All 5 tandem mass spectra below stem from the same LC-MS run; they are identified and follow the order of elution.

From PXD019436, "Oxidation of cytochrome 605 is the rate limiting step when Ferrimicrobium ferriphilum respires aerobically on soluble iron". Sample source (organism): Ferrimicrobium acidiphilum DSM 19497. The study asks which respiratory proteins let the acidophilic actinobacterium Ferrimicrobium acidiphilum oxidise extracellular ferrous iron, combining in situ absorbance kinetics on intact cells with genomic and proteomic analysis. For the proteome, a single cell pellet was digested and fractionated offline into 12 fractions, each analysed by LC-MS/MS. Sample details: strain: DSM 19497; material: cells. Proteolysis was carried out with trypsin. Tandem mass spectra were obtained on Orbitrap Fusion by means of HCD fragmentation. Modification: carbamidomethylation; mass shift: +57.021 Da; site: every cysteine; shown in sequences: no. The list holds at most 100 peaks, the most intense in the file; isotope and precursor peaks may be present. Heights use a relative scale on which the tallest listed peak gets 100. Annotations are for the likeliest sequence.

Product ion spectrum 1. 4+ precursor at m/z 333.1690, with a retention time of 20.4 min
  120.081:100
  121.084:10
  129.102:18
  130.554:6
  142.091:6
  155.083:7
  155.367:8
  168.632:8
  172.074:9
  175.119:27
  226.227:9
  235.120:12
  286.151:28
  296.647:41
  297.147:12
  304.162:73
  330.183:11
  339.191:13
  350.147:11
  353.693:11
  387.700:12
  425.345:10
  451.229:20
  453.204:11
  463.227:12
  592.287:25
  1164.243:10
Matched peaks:
ion	m/z
imm F	120.081
imm F M+1	121.084
y1	175.119
internal PH	235.120
y2-H2O	286.151
b6++	296.647
b6++ M+1	297.147
y2	304.162
internal PHD	350.147
b8-H2O++	387.700
y3	451.229
internal PHDL	463.227
b6	592.287
Putative peptide: GGKPHDLSSFER
Assignment confidence: 0.90
Observed mass: 1328.647 Da

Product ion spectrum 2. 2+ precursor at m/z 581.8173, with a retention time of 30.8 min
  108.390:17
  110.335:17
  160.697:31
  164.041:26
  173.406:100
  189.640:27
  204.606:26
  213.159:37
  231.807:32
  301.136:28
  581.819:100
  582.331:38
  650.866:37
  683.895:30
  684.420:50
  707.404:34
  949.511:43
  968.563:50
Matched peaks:
ion	m/z
prec++	581.819
y5	684.420
y7	968.563
Putative peptide: GHFHPLLWR
Assignment confidence: 0.90
Observed mass: 1161.620 Da

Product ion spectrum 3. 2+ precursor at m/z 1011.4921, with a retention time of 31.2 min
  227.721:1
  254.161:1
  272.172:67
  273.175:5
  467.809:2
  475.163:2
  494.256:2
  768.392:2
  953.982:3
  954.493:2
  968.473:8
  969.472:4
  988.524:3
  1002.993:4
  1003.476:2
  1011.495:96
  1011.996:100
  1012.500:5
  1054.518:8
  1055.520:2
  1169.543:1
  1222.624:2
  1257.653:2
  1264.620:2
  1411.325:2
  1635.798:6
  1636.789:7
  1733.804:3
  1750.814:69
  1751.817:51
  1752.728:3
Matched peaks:
ion	m/z
y2-H2O	254.161
y2	272.172
y2 M+1	273.175
y14++	768.392
y17++	953.982
y17++ M+1	954.493
b8	968.473
b8 M+1	969.472
prec-NH3++	1002.993
prec++	1011.495
prec++ M+1	1011.996
prec++ M+2	1012.500
y10	1054.518
y10 M+1	1055.520
y11	1169.543
b15	1635.798
b15 M+1	1636.789
b16-NH3	1733.804
b16	1750.814
b16 M+1	1751.817
Putative peptide: DELEPLRDPTISGPDDPR
Assignment confidence: 0.90
Observed mass: 2020.970 Da

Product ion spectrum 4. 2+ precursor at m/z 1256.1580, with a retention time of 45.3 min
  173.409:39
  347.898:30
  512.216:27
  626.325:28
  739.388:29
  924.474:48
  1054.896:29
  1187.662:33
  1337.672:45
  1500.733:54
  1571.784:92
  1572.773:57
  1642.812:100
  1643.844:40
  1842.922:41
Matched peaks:
ion	m/z
y6	626.325
y7	739.388
y9	924.474
y13	1337.672
y14	1500.733
y15	1571.784
y16	1642.812
y18	1842.922
Putative peptide: GLIVNTASIAAYDGQIGQLAYSASK
Assignment confidence: 0.90
Observed mass: 2510.301 Da

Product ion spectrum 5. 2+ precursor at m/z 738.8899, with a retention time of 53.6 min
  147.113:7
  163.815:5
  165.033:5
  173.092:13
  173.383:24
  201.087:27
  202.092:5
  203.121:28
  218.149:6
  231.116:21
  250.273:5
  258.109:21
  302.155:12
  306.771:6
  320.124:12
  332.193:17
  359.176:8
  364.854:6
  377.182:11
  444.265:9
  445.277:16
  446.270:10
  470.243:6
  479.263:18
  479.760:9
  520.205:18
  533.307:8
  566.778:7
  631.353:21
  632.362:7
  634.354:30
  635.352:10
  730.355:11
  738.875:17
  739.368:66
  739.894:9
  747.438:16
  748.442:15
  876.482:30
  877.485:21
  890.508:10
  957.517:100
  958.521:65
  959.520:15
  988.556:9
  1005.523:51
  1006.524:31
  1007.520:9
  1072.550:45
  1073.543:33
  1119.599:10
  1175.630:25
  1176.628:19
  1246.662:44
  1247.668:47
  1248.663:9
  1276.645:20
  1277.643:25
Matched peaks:
ion	m/z
a2	203.121
b2	231.116
b3	302.155
b4	359.176
y4	446.270
y5	533.307
y6	634.354
y6 M+1	635.352
b7	730.355
y7	747.438
y7 M+1	748.442
y8	876.482
y8 M+1	877.485
y9	1005.523
y9 M+1	1006.524
y9 M+2	1007.520
y11	1175.630
y11 M+1	1176.628
y12	1246.662
y12 M+1	1247.668
y12 M+2	1248.663
Putative peptide: MVAGLEEITSGTLR
Assignment confidence: 0.99
Observed mass: 1475.765 Da
Looks chimeric with: AEGFDPTQWLNAK (2+), giving y1 147.113, b2 201.087, y2 218.149, b3 258.109, y3 332.193, y4 445.277, b5 520.205, y8 957.517, y9 1072.550